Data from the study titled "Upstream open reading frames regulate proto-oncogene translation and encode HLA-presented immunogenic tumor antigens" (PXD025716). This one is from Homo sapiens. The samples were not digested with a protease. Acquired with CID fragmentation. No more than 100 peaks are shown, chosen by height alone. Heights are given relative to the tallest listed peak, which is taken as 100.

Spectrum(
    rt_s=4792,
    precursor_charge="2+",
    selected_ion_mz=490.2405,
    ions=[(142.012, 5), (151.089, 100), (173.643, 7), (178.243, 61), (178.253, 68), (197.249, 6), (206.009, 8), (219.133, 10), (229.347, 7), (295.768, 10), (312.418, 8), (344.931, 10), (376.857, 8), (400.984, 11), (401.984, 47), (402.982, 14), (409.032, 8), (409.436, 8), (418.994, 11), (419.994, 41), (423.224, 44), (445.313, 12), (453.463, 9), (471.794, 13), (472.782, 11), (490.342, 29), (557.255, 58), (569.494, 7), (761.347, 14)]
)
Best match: EEGAGLGFSL 0.60
Labelled peaks:
| m/z | ion |
|---|---|
| 219.133 | y2 |
| 423.224 | y4 |
| 557.255 | b6 |
| 761.347 | b8 |